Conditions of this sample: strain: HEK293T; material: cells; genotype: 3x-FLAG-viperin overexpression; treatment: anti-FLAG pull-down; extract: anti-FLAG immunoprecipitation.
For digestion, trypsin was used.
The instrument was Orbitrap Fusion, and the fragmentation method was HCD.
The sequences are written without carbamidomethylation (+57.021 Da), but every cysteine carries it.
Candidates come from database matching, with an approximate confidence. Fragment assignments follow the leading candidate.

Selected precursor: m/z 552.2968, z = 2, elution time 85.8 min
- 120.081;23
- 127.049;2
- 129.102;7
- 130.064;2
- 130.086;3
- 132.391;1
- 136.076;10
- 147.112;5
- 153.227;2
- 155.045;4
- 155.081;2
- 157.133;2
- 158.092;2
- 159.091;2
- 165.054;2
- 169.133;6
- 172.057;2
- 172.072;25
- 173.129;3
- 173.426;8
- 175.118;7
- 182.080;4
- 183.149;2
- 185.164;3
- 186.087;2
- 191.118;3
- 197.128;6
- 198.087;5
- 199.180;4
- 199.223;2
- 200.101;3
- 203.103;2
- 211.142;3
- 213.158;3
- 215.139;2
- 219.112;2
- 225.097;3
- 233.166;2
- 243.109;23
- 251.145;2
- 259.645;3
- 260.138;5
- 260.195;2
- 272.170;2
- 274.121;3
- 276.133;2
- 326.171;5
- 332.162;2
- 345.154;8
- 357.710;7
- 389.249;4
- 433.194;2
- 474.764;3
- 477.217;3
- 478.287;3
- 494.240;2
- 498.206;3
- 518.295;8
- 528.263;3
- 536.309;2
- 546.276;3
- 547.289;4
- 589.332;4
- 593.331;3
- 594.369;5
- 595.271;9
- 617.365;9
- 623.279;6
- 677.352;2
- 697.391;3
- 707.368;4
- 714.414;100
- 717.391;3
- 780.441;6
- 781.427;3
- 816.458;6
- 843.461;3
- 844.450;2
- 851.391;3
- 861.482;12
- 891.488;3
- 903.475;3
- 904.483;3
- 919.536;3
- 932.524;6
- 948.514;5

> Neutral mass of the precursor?
The m/z less the proton mass (1.00728), all multiplied by 2, is 1102.579 Da.

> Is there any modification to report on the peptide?
No, none to report.

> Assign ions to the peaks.
120.08 → Imm-F
155.05 → b2-NH3
158.09 → y1-NH3
169.13 → internal PV-CO
172.07 → b2
175.12 → y1
186.09 → internal NA
191.12 → internal AF-CO
197.13 → internal PV
215.14 → internal IT
219.11 → internal AF
225.10 → b3-H2O
243.11 → b3
326.17 → internal PVE
357.71 → y6^2+
389.25 → y3
518.30 → y4
617.37 → y5
697.39 → y6-NH3
714.41 → y6
843.46 → y7-H2O
844.45 → y7-NH3
861.48 → y7
932.52 → y8

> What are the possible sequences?
GNAFPVEITR (0.99)